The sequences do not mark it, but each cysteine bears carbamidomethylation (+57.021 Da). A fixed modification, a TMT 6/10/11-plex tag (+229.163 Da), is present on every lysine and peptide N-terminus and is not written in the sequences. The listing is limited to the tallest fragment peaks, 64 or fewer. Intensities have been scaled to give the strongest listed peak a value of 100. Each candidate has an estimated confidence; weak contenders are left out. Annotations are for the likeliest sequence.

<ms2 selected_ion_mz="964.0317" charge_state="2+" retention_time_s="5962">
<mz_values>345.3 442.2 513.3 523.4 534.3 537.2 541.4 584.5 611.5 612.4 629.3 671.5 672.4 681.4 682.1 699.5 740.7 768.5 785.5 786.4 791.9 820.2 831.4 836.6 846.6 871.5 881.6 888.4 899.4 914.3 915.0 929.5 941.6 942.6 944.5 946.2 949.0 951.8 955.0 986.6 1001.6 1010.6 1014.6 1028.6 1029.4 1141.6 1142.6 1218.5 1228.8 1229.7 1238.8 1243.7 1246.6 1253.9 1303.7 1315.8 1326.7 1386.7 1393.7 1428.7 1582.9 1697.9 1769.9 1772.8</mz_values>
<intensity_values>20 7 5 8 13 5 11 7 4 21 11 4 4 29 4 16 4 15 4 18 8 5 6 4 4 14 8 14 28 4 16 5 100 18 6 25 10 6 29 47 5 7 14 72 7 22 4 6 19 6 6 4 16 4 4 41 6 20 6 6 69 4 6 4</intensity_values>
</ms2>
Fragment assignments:
  345.3 b1
  442.2 b2
  513.3 a3
  523.4 b3-H2O
  534.3 y3
  541.4 b3
  584.5 a4
  612.4 b4
  671.5 a5
  681.4 b5-H2O or y4
  699.5 b5
  768.5 b6-H2O
  786.4 b6
  791.9 y13++
  871.5 a7
  881.6 b7-H2O
  899.4 b7
  941.6 y6
  942.6 y6 isotope
  955.0 prec-H2O++
  986.6 b8
  1010.6 y7-H2O
  1028.6 y7
  1029.4 y7 isotope
  1141.6 y8
  1142.6 y8 isotope
  1228.8 y9
  1229.7 y9 isotope
  1246.6 b10
  1315.8 y10
  1386.7 y11
  1393.7 b11
  1582.9 y13
Candidate: DPVASSLSPYFGTK (prob. 0.99)
Modified residues: only the fixed ones; Formula: C83[13C]8H141N17[15N]2O26; Calculated mass: 1926.0504 Da; Mass error: -0.8 ppm; Intensity explained: 78%; Residues whose order the peaks leave open: P9-Y10, G12-K14

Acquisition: Sample: Homo sapiens. Sample details: fraction: 17. enzyme=trypsin. Fragmentation by CID; spectra measured on Orbitrap Fusion Lumos. Fragment masses are of low resolution, good to about 0.5 m/z.